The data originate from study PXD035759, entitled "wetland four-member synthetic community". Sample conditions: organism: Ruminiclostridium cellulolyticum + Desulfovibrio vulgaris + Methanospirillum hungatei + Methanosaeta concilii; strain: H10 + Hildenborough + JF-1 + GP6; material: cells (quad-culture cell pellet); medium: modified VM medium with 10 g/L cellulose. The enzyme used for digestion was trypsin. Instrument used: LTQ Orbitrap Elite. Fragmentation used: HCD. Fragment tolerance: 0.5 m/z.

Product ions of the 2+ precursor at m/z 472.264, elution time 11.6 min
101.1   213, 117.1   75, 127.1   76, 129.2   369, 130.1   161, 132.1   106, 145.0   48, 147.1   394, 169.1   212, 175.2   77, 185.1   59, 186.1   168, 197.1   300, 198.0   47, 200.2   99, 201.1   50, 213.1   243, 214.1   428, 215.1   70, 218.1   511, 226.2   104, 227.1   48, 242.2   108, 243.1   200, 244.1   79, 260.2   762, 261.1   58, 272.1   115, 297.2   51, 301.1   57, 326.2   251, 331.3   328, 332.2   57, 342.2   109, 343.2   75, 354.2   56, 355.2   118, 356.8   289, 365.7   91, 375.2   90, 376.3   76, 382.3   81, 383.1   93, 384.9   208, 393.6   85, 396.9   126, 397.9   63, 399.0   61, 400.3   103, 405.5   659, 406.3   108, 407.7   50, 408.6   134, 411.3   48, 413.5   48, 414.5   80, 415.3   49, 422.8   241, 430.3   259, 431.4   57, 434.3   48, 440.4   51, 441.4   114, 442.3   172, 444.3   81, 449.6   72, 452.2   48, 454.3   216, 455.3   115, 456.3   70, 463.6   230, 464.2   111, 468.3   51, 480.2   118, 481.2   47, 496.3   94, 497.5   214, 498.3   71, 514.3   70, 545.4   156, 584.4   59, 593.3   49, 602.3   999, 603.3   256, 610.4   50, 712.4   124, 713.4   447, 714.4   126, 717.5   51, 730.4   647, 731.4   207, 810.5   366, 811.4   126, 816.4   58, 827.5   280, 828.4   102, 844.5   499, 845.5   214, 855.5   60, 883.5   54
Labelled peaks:
147.1  y1 +K
218.1  y2 +A
331.3  y3 +I
430.3  y4 +V
545.4  y5 +D
602.3  y6 +G
730.4  y7 +Q
844.5  y8 +N
422.8  y8(2+)
214.1  b2 +VN
342.2  b3 +Q
514.3  b5 +GD
129.2  y1-18
200.2  y2-18
584.4  y6-18
712.4  y7-18
827.5  y8-17
197.1  b2-17
382.3  b4-17
496.3  b5-18
186.1  a2
463.6  precursor-18(2+)
431.4  y4 isotope
603.3  y6 isotope
731.4  y7 isotope
828.4  y8-17 isotope
845.5  y8 isotope
Best match: VNQGDVIAK (0.99)
PTMs: none | Monoisotopic mass: 942.5134 Da | Backbone bonds with an ion: 8 of 8 | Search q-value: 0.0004 | Measured neutral mass: 942.513 Da